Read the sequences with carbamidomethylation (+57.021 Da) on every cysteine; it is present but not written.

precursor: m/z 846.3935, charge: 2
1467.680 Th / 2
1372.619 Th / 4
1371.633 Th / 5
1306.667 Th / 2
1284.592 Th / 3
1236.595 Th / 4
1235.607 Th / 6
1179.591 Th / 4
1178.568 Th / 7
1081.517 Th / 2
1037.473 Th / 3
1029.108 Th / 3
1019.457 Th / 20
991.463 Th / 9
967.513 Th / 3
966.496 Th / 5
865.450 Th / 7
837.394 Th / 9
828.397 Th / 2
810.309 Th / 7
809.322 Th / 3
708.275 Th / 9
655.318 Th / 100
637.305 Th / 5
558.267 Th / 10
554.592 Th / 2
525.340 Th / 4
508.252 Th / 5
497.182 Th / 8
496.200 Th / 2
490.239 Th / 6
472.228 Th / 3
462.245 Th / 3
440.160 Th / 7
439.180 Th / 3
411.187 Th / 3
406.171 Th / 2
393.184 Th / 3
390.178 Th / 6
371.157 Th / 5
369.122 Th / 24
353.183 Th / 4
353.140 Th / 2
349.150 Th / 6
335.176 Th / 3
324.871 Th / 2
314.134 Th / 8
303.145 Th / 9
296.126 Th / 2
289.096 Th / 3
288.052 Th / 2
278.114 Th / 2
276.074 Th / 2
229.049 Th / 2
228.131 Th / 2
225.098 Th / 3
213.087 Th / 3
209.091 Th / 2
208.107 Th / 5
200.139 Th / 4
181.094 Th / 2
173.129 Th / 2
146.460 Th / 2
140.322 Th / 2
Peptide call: QPCAGPDTPIPPASHF
Posterior probability: 0.99
Monoisotopic mass: 1690.7773 Da
Precursor neutral mass: 1690.772 Da
Peak annotations: b2-H2O = 208.107 | b2-NH3 = 209.091 | internal-PD = 213.087 | internal-SH = 225.098 | internal-CAG = 289.096 | y2 = 303.145 | internal-PDT = 314.134 | internal-PPAS = 353.183 | b3-NH3 = 369.122 | internal-GPDT = 371.157 | y3 = 390.178 | internal-PASH = 393.184 | internal-PDTP = 411.187 | b4-H2O = 439.180 | b4-NH3 = 440.160 | internal-PPASH = 490.239 | b5-H2O = 496.200 | b5-NH3 = 497.182 | y5 = 558.267 | y6-H2O = 637.305 | y6 = 655.318 | b7-H2O = 708.275 | b8-H2O = 809.322 | b8-NH3 = 810.309 | precursor-H2O 2+ = 837.394 | y8 = 865.450 | y9 = 966.496 | b10-H2O = 1019.457 | b10 = 1037.473 | y10 = 1081.517 | y11 = 1178.568 | y12 = 1235.607 | b13-H2O = 1284.592 | b14-H2O = 1371.633 | b14-NH3 = 1372.619

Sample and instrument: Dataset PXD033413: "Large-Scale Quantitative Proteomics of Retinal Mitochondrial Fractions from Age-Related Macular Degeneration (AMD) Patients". Organism of origin: Homo sapiens. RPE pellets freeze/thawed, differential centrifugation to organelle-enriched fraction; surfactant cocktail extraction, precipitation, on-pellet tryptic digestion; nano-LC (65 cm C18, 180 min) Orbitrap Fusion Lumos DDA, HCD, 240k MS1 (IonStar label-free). Sample conditions: material: retinal pigment epithelium, organelle-enriched fraction; clinical group: no AMD (Minnesota Grading System stage 1). The peptides result from digestion with trypsin. Mass spectrometer: Orbitrap Fusion Lumos.